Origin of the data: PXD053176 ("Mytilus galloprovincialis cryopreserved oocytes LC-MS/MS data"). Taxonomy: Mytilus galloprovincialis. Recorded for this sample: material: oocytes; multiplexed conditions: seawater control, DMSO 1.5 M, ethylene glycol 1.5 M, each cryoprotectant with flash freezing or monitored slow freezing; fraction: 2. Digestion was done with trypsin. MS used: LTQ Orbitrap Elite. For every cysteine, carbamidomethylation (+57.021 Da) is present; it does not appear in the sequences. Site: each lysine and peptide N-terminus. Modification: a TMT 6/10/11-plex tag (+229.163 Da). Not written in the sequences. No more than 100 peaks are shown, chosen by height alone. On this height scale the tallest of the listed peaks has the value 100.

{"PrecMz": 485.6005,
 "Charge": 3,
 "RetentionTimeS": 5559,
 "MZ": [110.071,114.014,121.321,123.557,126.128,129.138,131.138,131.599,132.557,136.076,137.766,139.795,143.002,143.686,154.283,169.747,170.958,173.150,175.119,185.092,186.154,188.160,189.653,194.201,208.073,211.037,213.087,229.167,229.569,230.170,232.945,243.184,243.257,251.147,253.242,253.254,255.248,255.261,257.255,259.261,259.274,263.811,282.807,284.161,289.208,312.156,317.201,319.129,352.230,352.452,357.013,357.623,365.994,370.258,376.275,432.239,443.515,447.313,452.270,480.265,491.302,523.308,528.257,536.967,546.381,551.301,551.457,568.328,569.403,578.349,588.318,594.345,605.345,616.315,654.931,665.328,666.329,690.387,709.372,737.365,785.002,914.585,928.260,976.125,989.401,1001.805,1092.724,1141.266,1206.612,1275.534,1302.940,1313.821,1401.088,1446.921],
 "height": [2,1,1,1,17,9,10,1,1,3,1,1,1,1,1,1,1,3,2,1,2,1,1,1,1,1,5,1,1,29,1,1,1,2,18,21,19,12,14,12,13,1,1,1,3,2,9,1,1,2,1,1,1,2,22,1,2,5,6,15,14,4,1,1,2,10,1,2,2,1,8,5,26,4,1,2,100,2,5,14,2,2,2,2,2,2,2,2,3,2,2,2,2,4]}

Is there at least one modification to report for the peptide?
No.

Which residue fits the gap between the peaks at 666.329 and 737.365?
Observed difference: 71.036. Matching residue: alanine (A). Residue mass: 71.037.

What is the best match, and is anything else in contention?
SYADAINDK [0.99]

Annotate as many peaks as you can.
126.13: reporter ion, 129.14: reporter ion, 131.14: reporter ion, 136.08: immonium Y, 230.17: tag ion, 289.21: a1, 317.20: b1, 376.28: y1, 452.27: a2, 480.27: b2, 491.30: y2, 523.31: a3, 551.30: b3, 588.32: y3-NH3, 605.35: y3, 666.33: b4, 709.37: a5, 737.37: b5

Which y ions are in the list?
y1, y2 and y3.

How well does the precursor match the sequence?
That is an error of -1.5 ppm, since the calculated m/z is 485.6012.

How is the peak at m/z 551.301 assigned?
The ion at m/z 551.301 is b3, corresponding to the first 3 residues (SYA), charge 1+.

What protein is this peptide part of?
VWFD domain-containing protein (MGAL_10B092382A, A0A8B6HNF8), residues 2320 to 2328 (not unique: other genes encoding it, 1).